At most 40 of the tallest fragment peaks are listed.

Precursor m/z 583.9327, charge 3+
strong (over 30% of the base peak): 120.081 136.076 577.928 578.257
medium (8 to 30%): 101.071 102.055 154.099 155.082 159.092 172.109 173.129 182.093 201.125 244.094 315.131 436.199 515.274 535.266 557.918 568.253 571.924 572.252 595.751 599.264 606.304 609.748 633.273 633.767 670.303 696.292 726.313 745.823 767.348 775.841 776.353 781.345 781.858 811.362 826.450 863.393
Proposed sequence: QAVWYISYGEWGPR with a potassium ion in place of a proton (+37.956 Da); the site is not settled
Reliability: very low, 30%
Lower-ranked matches: none
Identified fragments:
101.071,a1
136.076,imm Y
155.082,int GP
159.092,imm W
172.109,a2
173.129,int IS-CO
182.093,b2-H2O
201.125,int IS
515.274,y4
577.928,prec-H2O³⁺
578.257,prec-NH3³⁺
633.273,y10²⁺
726.313,y11²⁺
775.841,y12²⁺
811.362,y13²⁺

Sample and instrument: Species: Saccharomyces cerevisiae. Sample details: material: mitochondria; genotype: fmp40 deletion; method: Orbitrap Exploris 480, DDA positive mode. The enzyme used for digestion was trypsin. Frag. method: HCD.